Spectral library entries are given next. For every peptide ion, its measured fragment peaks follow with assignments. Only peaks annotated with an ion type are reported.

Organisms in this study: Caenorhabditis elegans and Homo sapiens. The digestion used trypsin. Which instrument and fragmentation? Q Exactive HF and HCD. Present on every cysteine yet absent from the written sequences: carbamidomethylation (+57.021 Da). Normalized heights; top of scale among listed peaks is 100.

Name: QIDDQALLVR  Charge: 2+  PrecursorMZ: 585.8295
1042.588	11 (y9)
929.507	100 (y8)
814.480	30 (y7)
766.369	9 (b7-H2O)
699.451	45 (y6)
682.426	19 (y6-NH3)
654.274	13 (b6-NH3)
576.824	65 (parent-H2O²⁺)
571.394	66 (y5)
500.356	42 (y4)
472.201	8 (b4)
455.179	12 (b4-NH3)
454.192	19 (b4-H2O)
430.158	9 (int(DDQA))
387.272	43 (y3)
370.246	7 (y3-NH3)
359.121	9 (int(DDQ))
340.149	31 (b3-NH3)
339.165	11 (b3-H2O)
315.129	7 (int(DQA))
274.187	31 (y2)
257.160	7 (y2-NH3)
244.092	8 (int(DQ))
242.150	10 (b2)
231.061	18 (int(DD))
229.118	20 (int(ID))
225.123	23 (b2-NH3)
224.140	21 (b2-H2O)
214.155	83 (a2)
203.066	7 (int(DD-CO))
201.123	35 (int(ID-CO))
185.128	7 (int(AL))
175.119	72 (y1)
158.092	7 (y1-NH3)
101.071	25 (a1)
88.040	16 (imm. D)
86.097	81 (imm. L/I)
84.045	20 (imm. Q-NH3)
Chance of being right: 99%

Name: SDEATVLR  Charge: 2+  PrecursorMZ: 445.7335
688.396	30 (y6)
670.389	11 (y6-H2O)
559.355	41 (y5)
488.318	35 (y4)
387.271	11 (y3)
332.108	9 (b3)
288.202	17 (y2)
271.175	9 (y2-NH3)
203.067	51 (b2)
185.055	8 (b2-H2O)
175.119	42 (y1)
175.071	45 (a2)
158.093	10 (y1-NH3)
102.055	43 (imm. E)
88.040	11 (imm. D)
86.097	100 (imm. L/I)
84.045	19 (imm. E-H2O)
74.061	19 (imm. T)
72.081	66 (imm. V)
Chance of being right: 99%

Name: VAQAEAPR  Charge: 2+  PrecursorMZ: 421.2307
742.387	22 (y7)
671.348	31 (y6)
654.324	13 (y6-NH3)
543.290	61 (y5)
472.250	27 (y4)
454.238	7 (y4-H2O)
343.209	29 (y3)
327.171	53 (y6-H2O²⁺)
326.182	8 (y3-NH3)
299.172	8 (b3)
272.172	29 (y2)
255.145	26 (y2-NH3)
200.104	22 (int(AQ))
175.119	68 (y1)
171.113	30 (b2)
158.093	9 (y1-NH3)
143.118	54 (a2)
112.088	9 (imm. R-NH3)
102.056	27 (imm. E)
101.072	54 (imm. Q)
84.045	45 (imm. E-H2O)
72.082	100 (imm. V)
70.066	26 (imm. P)
Chance of being right: 99%